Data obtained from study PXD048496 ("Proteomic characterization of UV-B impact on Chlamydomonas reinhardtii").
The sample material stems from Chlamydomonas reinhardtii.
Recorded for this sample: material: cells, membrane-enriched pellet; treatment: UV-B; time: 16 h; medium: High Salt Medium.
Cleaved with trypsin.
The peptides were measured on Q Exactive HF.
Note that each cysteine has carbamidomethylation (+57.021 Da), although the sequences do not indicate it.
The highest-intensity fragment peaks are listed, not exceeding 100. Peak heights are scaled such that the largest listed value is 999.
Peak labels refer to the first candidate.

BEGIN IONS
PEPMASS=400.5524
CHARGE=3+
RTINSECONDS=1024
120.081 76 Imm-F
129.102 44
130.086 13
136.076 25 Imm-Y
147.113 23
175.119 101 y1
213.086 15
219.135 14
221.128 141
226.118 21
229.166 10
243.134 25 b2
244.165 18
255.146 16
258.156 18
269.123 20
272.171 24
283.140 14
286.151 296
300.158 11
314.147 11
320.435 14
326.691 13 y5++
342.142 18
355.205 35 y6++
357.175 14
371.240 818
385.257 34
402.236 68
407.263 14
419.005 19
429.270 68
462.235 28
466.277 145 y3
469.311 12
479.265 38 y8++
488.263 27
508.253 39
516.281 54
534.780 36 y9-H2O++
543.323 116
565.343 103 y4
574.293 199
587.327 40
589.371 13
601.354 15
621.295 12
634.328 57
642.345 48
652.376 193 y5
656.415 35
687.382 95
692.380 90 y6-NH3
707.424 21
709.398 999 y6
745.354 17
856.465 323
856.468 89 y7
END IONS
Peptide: LETFGSVYKR
Match confidence: confident
Formula: C55H86N14O16
Explained intensity: 40%
Backbone bonds with an ion: 7 of 9
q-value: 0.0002
Protein: 40S ribosomal protein S7 (CHLRE_12g498900v5, A8JGI9)
Observed mass: 1198.635 Da